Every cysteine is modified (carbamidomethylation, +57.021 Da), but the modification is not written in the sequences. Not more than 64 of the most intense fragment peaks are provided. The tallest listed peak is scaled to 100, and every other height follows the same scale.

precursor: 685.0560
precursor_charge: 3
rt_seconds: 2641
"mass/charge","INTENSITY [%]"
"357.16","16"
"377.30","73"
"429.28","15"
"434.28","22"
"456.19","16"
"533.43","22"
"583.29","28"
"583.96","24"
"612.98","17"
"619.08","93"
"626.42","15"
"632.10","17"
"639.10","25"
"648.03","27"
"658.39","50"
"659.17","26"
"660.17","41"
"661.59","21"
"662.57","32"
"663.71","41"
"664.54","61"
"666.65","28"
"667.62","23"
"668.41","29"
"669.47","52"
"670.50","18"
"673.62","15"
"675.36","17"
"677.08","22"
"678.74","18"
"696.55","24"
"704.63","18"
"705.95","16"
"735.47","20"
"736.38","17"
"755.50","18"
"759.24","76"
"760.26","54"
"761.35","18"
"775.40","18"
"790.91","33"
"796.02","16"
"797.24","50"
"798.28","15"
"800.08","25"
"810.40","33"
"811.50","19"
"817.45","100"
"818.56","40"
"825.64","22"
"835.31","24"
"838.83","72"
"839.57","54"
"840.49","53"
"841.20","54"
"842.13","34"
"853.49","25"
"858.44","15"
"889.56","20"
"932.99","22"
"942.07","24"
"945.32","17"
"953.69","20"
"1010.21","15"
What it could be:
1. VADAVVIVVDALAGVQVGTEK [secure, 99%]
Error: -0.2 ppm
Share of listed intensity explained: 30%
Cleavages seen: 10 of 20
Neutral mass: 2052.146 Da
Assignments: 377.30 [y3], 434.28 [y4], 533.43 [y5], 817.45 [y8], 942.07 [y19++], 357.16 [b4], 456.19 [b5], 668.41 [b7], 583.29 [b12++], 619.08 [b13++], 810.40 [b17++], 838.83 [b18++], 889.56 [b19++], 818.56 [y8 M+1]

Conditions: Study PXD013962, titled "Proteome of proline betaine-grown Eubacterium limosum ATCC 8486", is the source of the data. The sample was taken from Eubacterium limosum. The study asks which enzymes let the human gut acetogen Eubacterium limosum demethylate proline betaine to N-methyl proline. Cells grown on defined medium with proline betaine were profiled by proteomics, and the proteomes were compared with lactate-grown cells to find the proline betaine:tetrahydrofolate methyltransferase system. Conditions of this sample: strain: ATCC 8486; material: cells; medium: defined medium with 50 mM proline betaine; treatment: growth substrate proline betaine. Digestion enzyme: trypsin. Source instrument: Orbitrap Fusion. The fragment scans are low resolution (about ±0.5 m/z).